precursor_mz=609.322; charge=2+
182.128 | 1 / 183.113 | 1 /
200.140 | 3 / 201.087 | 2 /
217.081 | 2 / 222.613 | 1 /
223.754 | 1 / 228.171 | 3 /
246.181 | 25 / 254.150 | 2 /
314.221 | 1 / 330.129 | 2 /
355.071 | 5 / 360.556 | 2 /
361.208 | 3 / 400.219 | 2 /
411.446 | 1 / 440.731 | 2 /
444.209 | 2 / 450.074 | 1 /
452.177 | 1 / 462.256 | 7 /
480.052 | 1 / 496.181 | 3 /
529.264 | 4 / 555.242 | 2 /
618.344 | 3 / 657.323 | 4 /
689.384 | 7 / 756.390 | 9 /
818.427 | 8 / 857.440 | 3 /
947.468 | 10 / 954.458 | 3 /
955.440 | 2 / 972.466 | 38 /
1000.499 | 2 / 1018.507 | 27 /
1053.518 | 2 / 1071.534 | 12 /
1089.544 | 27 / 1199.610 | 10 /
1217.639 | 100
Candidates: {"KAAEEAGVTDVK": "99%"}
PTMs: none
Elemental formula: C51H88N14O20
Calculated monoisotopic mass: 1216.6299 Da
Bond coverage: 11 of 11
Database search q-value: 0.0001
Protein: Fatty acid synthase subunit alpha (FAS2, P19097)
Residues: 1857-1868
Neutral mass: 1216.629 Da
Order not shown by the fragments: none
Interpreted peaks: {"b2-H2O": 182.128, "b2-NH3": 183.113, "b2": 200.140, "int AE": 201.087, "int TD": 217.081, "y2-H2O": 228.171, "y2": 246.181, "b3-NH3": 254.150, "int AEE": 330.129, "y3": 361.208, "b4": 400.219, "y4": 462.256, "b5": 529.264, "y6": 618.344, "b7": 657.323, "y7": 689.384, "b8": 756.390, "y8": 818.427, "b9": 857.440, "y9": 947.468, "b10-H2O": 954.458, "b10-NH3": 955.440, "b10": 972.466, "y10-H2O": 1000.499, "y10": 1018.507, "b11-H2O": 1053.518, "b11": 1071.534, "y11": 1089.544, "prec": 1217.639}

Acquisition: organism=Saccharomyces cerevisiae. Experimental condition: material: affinity pull-down eluate. Enzyme used for proteolysis: trypsin. Instrument: Orbitrap Fusion Lumos. Processing: isotope clusters collapsed and converted to charge 1; other peaks left as measured.